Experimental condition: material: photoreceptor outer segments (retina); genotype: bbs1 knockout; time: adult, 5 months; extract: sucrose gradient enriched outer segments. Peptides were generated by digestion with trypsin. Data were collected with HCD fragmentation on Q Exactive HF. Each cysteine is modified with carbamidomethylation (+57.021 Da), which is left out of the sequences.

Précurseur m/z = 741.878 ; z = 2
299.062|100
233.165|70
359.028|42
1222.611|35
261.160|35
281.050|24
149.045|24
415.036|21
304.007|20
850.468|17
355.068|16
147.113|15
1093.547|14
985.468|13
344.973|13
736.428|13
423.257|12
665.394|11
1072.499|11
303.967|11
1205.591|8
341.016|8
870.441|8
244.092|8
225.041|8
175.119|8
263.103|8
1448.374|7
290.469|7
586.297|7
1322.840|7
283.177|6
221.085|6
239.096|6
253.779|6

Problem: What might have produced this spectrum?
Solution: FLENENALEYLK
Certainty: confident

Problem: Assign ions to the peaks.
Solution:
  147.113 y_1
  233.165 a_2
  261.160 b_2
  423.257 y_3
  665.394 y_5
  736.428 y_6
  850.468 y_7
  1093.547 y_9
  1205.591 y_10-NH3
  1222.611 y_10

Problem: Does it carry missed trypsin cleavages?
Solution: None.

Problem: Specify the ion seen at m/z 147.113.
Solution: The peak at m/z 147.113 is the ion y_1, which here means the last residue (K), charge 1+.

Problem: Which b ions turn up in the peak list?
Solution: b2.